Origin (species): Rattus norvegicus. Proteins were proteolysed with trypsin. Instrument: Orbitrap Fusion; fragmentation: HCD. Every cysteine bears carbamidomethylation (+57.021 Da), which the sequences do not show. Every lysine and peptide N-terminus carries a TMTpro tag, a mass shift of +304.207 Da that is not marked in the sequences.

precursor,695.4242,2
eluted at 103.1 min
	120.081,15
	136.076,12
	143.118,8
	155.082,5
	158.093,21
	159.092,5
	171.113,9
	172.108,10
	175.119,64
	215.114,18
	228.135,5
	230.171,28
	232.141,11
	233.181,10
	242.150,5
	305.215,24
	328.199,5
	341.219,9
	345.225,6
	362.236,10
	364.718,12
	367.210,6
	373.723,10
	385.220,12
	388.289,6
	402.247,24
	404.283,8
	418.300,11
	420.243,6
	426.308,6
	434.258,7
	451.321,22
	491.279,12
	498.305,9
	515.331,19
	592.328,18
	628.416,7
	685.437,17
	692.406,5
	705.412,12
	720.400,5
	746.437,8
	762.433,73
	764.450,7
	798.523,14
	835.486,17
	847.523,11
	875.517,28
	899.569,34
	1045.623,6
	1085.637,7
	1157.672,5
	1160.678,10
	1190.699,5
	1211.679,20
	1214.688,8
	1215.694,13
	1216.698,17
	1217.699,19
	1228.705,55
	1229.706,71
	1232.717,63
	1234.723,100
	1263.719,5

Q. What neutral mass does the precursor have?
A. It is 1388.834 Da, since (m/z − 1.00728) × 2 gives that value.

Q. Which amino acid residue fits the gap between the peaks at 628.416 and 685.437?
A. Gap of 57.021 observed, consistent with residue mass 57.021 for glycine (G).

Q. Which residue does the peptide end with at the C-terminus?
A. R (arginine).

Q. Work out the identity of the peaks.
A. y1 175.119, y2 232.141, y3 345.225, y4 402.247, y5 515.331, y6 628.416, y7 685.437, y8 798.523, y9 899.569, b1 362.236, b2 491.279, b3 592.328, b4 705.412, b5 762.433, b6 875.517, b8 1045.623, y1-NH3 158.093, y2-NH3 215.114, y3-NH3 328.199, y4-NH3 385.220, y5-NH3 498.305, a6 847.523, internal GLG 228.135, internal GIIG 341.219, tag ion 305.215

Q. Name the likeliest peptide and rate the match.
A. GETLGIIGLGR - 99%

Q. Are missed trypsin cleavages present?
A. Missed sites: 0.

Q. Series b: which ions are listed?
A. b1, b2, b3, b4, b5, b6 and b8.

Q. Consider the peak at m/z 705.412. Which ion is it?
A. m/z 705.412 corresponds to b4, i.e. the first 4 residues (GETL), charge 1+.

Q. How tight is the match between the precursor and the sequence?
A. The error is +1.9 ppm, given a calculated m/z of 695.4229.